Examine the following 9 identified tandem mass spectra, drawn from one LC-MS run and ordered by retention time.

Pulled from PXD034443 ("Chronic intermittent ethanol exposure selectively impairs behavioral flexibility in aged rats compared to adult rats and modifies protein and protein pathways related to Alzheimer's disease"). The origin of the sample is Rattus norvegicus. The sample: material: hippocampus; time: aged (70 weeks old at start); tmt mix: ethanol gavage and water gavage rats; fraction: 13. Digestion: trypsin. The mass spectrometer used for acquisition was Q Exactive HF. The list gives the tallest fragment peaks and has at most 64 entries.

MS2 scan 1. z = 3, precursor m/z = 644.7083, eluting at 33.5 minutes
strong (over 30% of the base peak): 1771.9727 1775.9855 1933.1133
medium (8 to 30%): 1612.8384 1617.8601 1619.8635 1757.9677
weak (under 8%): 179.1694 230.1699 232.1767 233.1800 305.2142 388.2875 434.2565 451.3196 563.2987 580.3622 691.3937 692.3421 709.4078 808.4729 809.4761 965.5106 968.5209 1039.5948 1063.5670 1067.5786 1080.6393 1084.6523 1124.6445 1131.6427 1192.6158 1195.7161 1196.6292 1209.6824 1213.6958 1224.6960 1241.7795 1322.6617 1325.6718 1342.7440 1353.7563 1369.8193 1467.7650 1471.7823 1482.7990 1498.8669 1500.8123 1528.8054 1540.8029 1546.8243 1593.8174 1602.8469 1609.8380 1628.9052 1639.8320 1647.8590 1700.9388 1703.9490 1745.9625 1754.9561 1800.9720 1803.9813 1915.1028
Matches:
  [+304.2071]-EEEK[+304.2071]VEEK[+304.2071] [90%]
Elemental formula: C66[13C]21H145N13[15N]6O28 | Precursor mass error: -0.1 ppm
Peak assignments: 305.2142 -> whole tag, 434.2565 -> b(1)+, 451.3196 -> y(1)+, 563.2987 -> b(2)+, 580.3622 -> y(2)+, 691.3937 -> y(3)-H2O+, 692.3421 -> b(3)+, 709.4078 -> y(3)+, 808.4729 -> y(4)+, 1124.6445 -> b(4)+, 1369.8193 -> y(6)+, 1498.8669 -> y(7)+

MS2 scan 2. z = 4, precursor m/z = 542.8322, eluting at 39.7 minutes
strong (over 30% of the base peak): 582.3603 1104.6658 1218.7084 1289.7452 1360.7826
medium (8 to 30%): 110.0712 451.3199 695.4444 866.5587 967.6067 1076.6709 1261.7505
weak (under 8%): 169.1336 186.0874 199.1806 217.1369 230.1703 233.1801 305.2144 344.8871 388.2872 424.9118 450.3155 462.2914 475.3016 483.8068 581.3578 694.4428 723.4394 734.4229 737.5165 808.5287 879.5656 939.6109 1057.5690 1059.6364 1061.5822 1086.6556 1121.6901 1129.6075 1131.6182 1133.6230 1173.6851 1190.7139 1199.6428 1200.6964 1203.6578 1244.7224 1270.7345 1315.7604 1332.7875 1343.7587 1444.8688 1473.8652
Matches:
  [+304.2071]-K[+304.2071]ETHNAAIIMK[+304.2071] [99%]
Elemental formula: C78[13C]21H169N19[15N]6O25S | Precursor mass error: +1.3 ppm | Protein's organism: Rattus norvegicus
Peak assignments: 110.0712 -> H immonium, 186.0874 -> internal NA, 305.2144 -> whole tag, 451.3199 -> y(1)+, 475.3016 -> b(3)-H2O++, 582.3603 -> y(2)+, 695.4444 -> y(3)+, 723.4394 -> precursor+++, 737.5165 -> b(1)+, 808.5287 -> y(4)+, 866.5587 -> b(2)+, 879.5656 -> y(5)+, 939.6109 -> a(3)+, 967.6067 -> b(3)+, 1076.6709 -> a(4)+, 1086.6556 -> b(4)-H2O+, 1104.6658 -> b(4)+, 1190.7139 -> a(5)+, 1200.6964 -> b(5)-H2O+, 1218.7084 -> b(5)+, 1261.7505 -> a(6)+, 1289.7452 -> b(6)+, 1332.7875 -> a(7)+, 1343.7587 -> b(7)-NH3+, 1360.7826 -> b(7)+, 1473.8652 -> b(8)+

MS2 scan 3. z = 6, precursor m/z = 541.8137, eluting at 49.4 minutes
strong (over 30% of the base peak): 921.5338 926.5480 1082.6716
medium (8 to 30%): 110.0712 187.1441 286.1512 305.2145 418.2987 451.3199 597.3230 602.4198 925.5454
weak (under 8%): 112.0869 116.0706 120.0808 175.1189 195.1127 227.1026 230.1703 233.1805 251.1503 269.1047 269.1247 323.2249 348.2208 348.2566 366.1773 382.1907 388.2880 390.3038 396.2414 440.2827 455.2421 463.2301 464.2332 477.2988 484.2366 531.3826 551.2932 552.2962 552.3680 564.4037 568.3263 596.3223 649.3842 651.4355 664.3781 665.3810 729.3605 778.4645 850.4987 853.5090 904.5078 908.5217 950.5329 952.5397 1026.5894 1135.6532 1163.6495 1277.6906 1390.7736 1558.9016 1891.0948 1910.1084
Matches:
  [+304.2071]-K[+304.2071]C[+57.0215]EHNLSK[+304.2071]PEFNPTSIK[+304.2071] [90%]
Elemental formula: C120[13C]28H241N29[15N]8O40S | Precursor mass error: +0.0 ppm | Protein's organism: Rattus norvegicus
Peak assignments: 110.0712 -> H immonium, 120.0808 -> F immonium, 305.2145 -> whole tag, 451.3199 -> y(1)+, 564.4037 -> y(2)+, 651.4355 -> y(3)+, 1026.5894 -> b(3)+, 1135.6532 -> a(4)+, 1163.6495 -> b(4)+, 1277.6906 -> b(5)+, 1390.7736 -> b(6)+, 1910.1084 -> b(8)+

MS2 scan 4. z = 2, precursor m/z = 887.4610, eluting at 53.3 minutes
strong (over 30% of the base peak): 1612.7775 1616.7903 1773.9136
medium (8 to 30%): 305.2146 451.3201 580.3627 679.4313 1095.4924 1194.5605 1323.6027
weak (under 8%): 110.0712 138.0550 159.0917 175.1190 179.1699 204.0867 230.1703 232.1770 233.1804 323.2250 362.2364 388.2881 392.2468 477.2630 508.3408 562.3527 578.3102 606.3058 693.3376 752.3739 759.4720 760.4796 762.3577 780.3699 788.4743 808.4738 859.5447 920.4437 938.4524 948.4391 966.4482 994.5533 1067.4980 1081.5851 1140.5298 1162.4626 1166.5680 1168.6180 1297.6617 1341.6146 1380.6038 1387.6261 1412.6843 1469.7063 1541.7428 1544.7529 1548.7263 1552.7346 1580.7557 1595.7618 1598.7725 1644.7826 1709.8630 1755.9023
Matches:
  [+304.2071]-GDESSWEVEK[+304.2071] [99%]
Elemental formula: C65[13C]14H122N14[15N]4O27 | Precursor mass error: -0.2 ppm
Peak assignments: 159.0917 -> W immonium, 305.2146 -> whole tag, 362.2364 -> b(1)+, 451.3201 -> y(1)+, 477.2630 -> b(2)+, 562.3527 -> y(2)-H2O+, 578.3102 -> a(3)+, 580.3627 -> y(2)+, 606.3058 -> b(3)+, 679.4313 -> y(3)+, 693.3376 -> b(4)+, 752.3739 -> a(5)+, 762.3577 -> b(5)-H2O+, 780.3699 -> b(5)+, 808.4738 -> y(4)+, 938.4524 -> a(6)+, 948.4391 -> b(6)-H2O+, 966.4482 -> b(6)+, 994.5533 -> y(5)+, 1067.4980 -> a(7)+, 1081.5851 -> y(6)+, 1095.4924 -> b(7)+, 1166.5680 -> a(8)+, 1168.6180 -> y(7)+, 1194.5605 -> b(8)+, 1297.6617 -> y(8)+, 1323.6027 -> b(9)+, 1412.6843 -> y(9)+, 1773.9136 -> precursor+

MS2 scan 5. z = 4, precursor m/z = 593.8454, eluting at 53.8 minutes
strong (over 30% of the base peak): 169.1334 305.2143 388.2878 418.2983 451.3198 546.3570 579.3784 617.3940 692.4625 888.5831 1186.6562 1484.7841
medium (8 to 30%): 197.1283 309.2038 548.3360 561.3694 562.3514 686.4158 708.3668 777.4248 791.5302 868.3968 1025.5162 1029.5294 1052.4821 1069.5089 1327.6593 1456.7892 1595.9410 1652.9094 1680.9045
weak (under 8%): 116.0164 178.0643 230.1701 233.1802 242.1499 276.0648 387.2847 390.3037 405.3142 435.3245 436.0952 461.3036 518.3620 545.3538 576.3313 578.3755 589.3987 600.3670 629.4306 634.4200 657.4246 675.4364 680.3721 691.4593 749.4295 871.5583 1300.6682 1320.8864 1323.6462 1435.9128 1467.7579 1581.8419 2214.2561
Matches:
  [+304.2071]-LQAC[+57.0215]C[+57.0215]DK[+304.2071]PVLQK[+304.2071] [99%]
Elemental formula: C85[13C]21H181N21[15N]6O28S2 | Precursor mass error: -0.5 ppm | Protein's organism: Rattus norvegicus
Peak assignments: 169.1334 -> internal PV-CO, 197.1283 -> internal PV, 242.1499 -> internal LQ, 276.0648 -> internal C[+57.0215]D, 305.2143 -> whole tag, 390.3037 -> a(1)+, 418.2983 -> b(1)+, 436.0952 -> internal C[+57.0215]C[+57.0215]D, 451.3198 -> y(1)+, 518.3620 -> a(2)+, 546.3570 -> b(2)+, 548.3360 -> internal DK[+304.2071], 561.3694 -> y(2)-H2O+, 562.3514 -> y(2)-NH3+, 579.3784 -> y(2)+, 589.3987 -> a(3)+, 600.3670 -> b(3)-NH3+, 617.3940 -> b(3)+, 629.4306 -> internal K[+304.2071]PV, 675.4364 -> y(3)-NH3+, 692.4625 -> y(3)+, 708.3668 -> internal C[+57.0215]DK[+304.2071], 749.4295 -> a(4)+, 777.4248 -> b(4)+, 791.5302 -> y(4)+, 868.3968 -> internal C[+57.0215]C[+57.0215]DK[+304.2071], 871.5583 -> y(5)-NH3+, 888.5831 -> y(5)+, 1052.4821 -> b(6)+, 1320.8864 -> y(6)+, 1435.9128 -> y(7)+, 1456.7892 -> a(7)+, 1467.7579 -> b(7)-NH3+, 1484.7841 -> b(7)+, 1581.8419 -> b(8)+, 1595.9410 -> y(8)+, 1652.9094 -> a(9)+, 1680.9045 -> b(9)+

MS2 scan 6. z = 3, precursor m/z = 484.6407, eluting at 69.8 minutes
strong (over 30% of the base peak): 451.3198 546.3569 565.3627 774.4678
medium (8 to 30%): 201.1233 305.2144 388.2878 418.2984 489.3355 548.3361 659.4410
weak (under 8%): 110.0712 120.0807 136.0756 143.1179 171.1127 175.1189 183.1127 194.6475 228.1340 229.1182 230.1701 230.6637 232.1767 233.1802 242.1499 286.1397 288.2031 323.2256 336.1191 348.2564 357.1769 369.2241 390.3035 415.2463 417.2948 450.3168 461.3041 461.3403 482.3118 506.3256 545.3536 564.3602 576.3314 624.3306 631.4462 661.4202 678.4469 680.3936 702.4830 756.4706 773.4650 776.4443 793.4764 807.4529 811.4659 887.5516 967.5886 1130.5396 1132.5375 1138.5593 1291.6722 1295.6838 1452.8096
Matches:
  [+304.2071]-LAGLDINK[+304.2071] [99%]
Elemental formula: C53[13C]14H116N12[15N]4O18 | Precursor mass error: -0.1 ppm | Protein's organism: Rattus norvegicus
Peak assignments: 143.1179 -> internal GL-CO, 171.1127 -> internal GL, 201.1233 -> internal LD-CO, 228.1340 -> internal IN, 229.1182 -> internal LD, 242.1499 -> internal AGL, 286.1397 -> internal GLD, 305.2144 -> whole tag, 357.1769 -> internal AGLD, 390.3035 -> a(1)+, 418.2984 -> b(1)+, 451.3198 -> y(1)+, 461.3403 -> a(2)+, 489.3355 -> b(2)+, 546.3569 -> b(3)+, 548.3361 -> y(2)-NH3+, 565.3627 -> y(2)+, 631.4462 -> a(4)+, 659.4410 -> b(4)+, 661.4202 -> y(3)-NH3+, 678.4469 -> y(3)+, 774.4678 -> b(5)+, 776.4443 -> y(4)-NH3+, 793.4764 -> y(4)+, 887.5516 -> b(6)+

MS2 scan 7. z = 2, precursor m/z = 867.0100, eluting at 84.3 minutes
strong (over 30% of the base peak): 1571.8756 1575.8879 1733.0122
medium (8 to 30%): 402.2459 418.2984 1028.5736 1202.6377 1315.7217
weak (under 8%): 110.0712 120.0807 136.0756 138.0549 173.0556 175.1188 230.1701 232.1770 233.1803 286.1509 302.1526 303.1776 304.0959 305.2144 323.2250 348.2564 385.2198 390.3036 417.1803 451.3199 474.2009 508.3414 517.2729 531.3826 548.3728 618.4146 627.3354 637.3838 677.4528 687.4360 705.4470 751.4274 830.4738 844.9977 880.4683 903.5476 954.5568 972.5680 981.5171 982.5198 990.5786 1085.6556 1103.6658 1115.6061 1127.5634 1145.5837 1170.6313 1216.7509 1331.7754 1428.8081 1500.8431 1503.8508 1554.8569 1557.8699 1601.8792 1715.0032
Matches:
  [+304.2071]-LISSPTSLIDVGAR [99%]
Elemental formula: C70[13C]7H134N18[15N]2O24 | Precursor mass error: -0.1 ppm | Protein's organism: Rattus norvegicus
Peak assignments: 175.1188 -> y(1)+, 286.1509 -> y(3)-NH3+, 303.1776 -> y(3)+, 305.2144 -> whole tag, 385.2198 -> y(4)-NH3+, 390.3036 -> a(1)+, 402.2459 -> y(4)+, 418.2984 -> b(1)+, 517.2729 -> y(5)+, 531.3826 -> b(2)+, 618.4146 -> b(3)+, 627.3354 -> internal PTSLID, 677.4528 -> a(4)+, 687.4360 -> b(4)-H2O+, 705.4470 -> b(4)+, 830.4738 -> y(8)+, 903.5476 -> b(6)+, 972.5680 -> b(7)-H2O+, 990.5786 -> b(7)+, 1028.5736 -> y(10)+, 1085.6556 -> b(8)-H2O+, 1103.6658 -> b(8)+, 1115.6061 -> y(11)+, 1202.6377 -> y(12)+, 1216.7509 -> b(9)+, 1315.7217 -> y(13)+, 1331.7754 -> b(10)+, 1733.0122 -> precursor+

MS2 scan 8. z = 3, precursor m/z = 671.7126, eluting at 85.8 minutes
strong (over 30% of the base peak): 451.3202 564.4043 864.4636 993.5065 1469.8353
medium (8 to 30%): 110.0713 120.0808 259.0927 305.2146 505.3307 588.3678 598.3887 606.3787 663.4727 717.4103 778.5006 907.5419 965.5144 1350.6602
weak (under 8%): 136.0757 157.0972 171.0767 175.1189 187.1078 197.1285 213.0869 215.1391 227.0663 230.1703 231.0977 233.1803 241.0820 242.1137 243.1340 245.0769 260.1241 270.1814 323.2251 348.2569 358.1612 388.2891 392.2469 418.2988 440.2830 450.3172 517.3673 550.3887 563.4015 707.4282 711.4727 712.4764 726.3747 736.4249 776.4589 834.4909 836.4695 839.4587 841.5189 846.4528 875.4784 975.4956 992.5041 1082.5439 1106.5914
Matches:
  [+304.2071]-SLTEEEIEDVLK[+304.2071] [99%]
Elemental formula: C76[13C]14H151N15[15N]4O31 | Precursor mass error: -0.7 ppm
Peak assignments: 197.1285 -> internal LT-H2O, 213.0869 -> internal TE-H2O, 215.1391 -> internal LT, 227.0663 -> internal ED-H2O, 231.0977 -> internal TE, 241.0820 -> internal EE-H2O, 243.1340 -> internal EI, 245.0769 -> internal ED, 259.0927 -> internal EE, 305.2146 -> whole tag, 358.1612 -> internal IED, 392.2469 -> b(1)+, 451.3202 -> y(1)+, 505.3307 -> b(2)+, 564.4043 -> y(2)+, 588.3678 -> b(3)-H2O+, 606.3787 -> b(3)+, 663.4727 -> y(3)+, 717.4103 -> b(4)-H2O+, 778.5006 -> y(4)+, 836.4695 -> a(5)+, 846.4528 -> b(5)-H2O+, 864.4636 -> b(5)+, 907.5419 -> y(5)+, 965.5144 -> a(6)+, 975.4956 -> b(6)-H2O+, 993.5065 -> b(6)+, 1106.5914 -> b(7)+, 1350.6602 -> b(9)+

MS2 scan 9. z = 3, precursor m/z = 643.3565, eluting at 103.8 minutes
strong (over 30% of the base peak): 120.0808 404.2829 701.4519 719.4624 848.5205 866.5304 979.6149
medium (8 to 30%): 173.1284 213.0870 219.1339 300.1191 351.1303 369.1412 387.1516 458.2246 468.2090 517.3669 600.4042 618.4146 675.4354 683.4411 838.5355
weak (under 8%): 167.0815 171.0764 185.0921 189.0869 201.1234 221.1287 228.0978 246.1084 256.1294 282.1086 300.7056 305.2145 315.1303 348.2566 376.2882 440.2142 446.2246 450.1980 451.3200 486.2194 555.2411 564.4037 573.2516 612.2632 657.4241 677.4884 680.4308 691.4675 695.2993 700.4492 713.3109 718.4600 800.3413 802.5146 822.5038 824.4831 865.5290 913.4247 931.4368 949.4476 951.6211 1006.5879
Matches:
  [+304.2071]-VLTTFLPDSSVSGTSL [90%]
Elemental formula: C80[13C]7H143N17[15N]2O29 | Precursor mass error: +0.1 ppm | Protein's organism: Rattus norvegicus
Peak assignments: 120.0808 -> F immonium, 171.0764 -> internal TS-H2O, 185.0921 -> internal PD-CO, 189.0869 -> internal TS, 201.1234 -> y(2)-H2O+, 213.0870 -> internal PD, 219.1339 -> y(2)+, 228.0978 -> internal SGT-H2O, 246.1084 -> internal SGT, 282.1086 -> internal PDS-H2O, 300.1191 -> internal PDS, 305.2145 -> whole tag, 376.2882 -> a(1)+, 387.1516 -> internal PDSS, 404.2829 -> b(1)+, 446.2246 -> y(5)-H2O+, 486.2194 -> internal PDSSV, 517.3669 -> b(2)+, 573.2516 -> internal PDSSVS, 600.4042 -> b(3)-H2O+, 618.4146 -> b(3)+, 691.4675 -> a(4)+, 701.4519 -> b(4)-H2O+, 719.4624 -> b(4)+, 838.5355 -> a(5)+, 848.5205 -> b(5)-H2O+, 866.5304 -> b(5)+, 931.4368 -> y(10)-H2O+, 949.4476 -> y(10)+, 951.6211 -> a(6)+, 979.6149 -> b(6)+